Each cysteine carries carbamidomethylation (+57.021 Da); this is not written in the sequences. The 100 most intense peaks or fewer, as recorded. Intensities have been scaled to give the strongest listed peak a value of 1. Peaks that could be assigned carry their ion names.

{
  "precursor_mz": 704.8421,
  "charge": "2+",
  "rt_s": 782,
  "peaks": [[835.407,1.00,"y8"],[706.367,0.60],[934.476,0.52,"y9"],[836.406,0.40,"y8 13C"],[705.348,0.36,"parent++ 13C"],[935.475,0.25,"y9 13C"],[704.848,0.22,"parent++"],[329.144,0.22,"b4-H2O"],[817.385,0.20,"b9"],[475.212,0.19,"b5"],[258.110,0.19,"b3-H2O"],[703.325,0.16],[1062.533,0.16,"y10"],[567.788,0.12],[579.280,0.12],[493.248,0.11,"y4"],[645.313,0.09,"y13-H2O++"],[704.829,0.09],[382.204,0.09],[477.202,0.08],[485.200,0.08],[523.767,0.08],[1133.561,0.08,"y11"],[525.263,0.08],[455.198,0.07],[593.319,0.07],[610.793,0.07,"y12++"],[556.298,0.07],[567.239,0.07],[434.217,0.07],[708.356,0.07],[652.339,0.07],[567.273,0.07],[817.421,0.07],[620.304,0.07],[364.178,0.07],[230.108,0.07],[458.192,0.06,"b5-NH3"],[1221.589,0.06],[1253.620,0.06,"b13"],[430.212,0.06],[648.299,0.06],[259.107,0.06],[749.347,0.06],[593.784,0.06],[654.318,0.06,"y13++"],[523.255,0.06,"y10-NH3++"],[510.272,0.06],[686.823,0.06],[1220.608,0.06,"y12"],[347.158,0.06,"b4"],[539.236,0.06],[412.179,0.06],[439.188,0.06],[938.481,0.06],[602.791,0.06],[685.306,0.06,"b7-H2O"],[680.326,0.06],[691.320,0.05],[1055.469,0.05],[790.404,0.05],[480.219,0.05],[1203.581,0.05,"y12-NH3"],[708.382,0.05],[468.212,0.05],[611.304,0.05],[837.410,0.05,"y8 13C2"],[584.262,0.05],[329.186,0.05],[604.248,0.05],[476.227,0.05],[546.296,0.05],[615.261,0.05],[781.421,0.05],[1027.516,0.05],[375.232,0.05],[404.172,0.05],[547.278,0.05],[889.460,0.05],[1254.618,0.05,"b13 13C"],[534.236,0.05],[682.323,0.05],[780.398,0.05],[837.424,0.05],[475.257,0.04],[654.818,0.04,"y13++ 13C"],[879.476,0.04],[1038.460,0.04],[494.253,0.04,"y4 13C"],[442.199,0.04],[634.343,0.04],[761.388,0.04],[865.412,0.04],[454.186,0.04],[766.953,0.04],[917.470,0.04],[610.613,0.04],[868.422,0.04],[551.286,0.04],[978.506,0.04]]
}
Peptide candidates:
1. TSSAQVEGGVHSLH, probability 99%
Modifications: none | Chemical formula: C58H93N19O22 | Monoisotopic mass: 1407.6743 Da | Error: -3.3 ppm | Bond coverage: 9 of 13 | From protein: Inosine-5'-monophosphate dehydrogenase 2 (IMPDH2, P12268) | Taxon: Homo sapiens | Termini: one end was not made by the enzyme

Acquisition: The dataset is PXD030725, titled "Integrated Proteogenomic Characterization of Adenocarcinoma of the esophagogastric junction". Origin (species): Homo sapiens. Sample details: material: esophagogastric junction tissue. Digestion of the proteins employed trypsin. Instrument used: autoflex.